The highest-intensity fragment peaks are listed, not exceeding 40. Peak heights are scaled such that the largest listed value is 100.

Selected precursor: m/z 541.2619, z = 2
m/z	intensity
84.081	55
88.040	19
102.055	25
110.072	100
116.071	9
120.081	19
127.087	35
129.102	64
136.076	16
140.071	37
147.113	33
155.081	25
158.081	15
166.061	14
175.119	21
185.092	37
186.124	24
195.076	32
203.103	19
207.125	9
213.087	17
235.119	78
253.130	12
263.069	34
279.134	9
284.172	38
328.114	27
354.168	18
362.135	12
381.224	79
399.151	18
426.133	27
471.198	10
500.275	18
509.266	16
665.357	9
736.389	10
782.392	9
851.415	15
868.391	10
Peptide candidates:
1. ETDAFHPHK (fairly high)
Modifications: none; Chemical formula: C48H68N14O15; Calculated mass: 1080.4989 Da; Intensity explained: 53%; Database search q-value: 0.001
What each peak is: 84.081 K-NH3 immonium; 88.040 D immonium; 102.055 a1; 110.072 H immonium; 120.081 F immonium; 129.102 y1-H2O; 147.113 y1; 203.103 a2; 213.087 b2-H2O; 284.172 y2; 328.114 b3-H2O; 381.224 y3; 399.151 b4-H2O; 471.198 int(DAFH); 500.275 y4-H2O; 665.357 y5; 736.389 y6; 851.415 y7

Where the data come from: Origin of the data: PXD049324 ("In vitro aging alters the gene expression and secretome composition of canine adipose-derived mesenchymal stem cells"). The sample was taken from Canis lupus familiaris. Sample details: strain: adipose-derived mesenchymal stem cells; material: secretome (conditioned culture medium); health: healthy donor; medium: serum-free DMEM low glucose, 48 h; extract: TCA/deoxycholate protein precipitation, trypsin digest. Cleaved with trypsin. Note that the instrument was Q Exactive Plus.